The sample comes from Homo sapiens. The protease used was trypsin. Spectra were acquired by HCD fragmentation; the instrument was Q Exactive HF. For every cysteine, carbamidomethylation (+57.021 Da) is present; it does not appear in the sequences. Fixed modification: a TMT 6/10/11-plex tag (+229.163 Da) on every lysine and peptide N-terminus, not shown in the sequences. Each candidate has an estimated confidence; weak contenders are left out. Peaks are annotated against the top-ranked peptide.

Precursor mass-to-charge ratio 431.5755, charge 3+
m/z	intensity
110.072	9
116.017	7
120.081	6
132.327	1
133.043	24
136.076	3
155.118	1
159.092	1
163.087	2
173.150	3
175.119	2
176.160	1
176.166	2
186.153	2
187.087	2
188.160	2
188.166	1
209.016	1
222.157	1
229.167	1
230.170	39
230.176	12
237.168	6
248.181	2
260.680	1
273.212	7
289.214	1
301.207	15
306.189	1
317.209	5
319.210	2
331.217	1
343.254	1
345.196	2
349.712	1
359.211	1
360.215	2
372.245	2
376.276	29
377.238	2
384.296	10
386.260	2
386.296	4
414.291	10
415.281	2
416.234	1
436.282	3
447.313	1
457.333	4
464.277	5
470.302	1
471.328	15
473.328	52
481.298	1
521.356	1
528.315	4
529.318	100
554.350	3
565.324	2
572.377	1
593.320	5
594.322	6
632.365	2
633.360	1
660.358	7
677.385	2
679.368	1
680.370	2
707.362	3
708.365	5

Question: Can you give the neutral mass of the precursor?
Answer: Subtract 1.00728 from the m/z and multiply the result by 3: 1291.705 Da.

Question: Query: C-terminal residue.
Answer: Lysine, symbol K.

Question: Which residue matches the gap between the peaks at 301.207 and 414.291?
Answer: The gap equals 113.084 and corresponds to leucine or isoleucine (L/I), which has a residue mass of 113.084.

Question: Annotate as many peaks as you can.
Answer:
  376.276 y1
  473.328 y2
  237.168 y2(2+)
  633.360 y3
  301.207 b1
  414.291 b2
  529.318 b3
  660.358 b4
  273.212 a1
  386.296 a2
  632.365 a4
  133.043 imm(C(cam))
  230.170 whole tag

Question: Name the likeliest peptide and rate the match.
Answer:
- AIDMCPK	99%

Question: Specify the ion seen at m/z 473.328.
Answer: The signal at m/z 473.328 is annotated y2: the last 2 residues (PK), charge 1+.

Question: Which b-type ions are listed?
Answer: b1, b2, b3 and b4.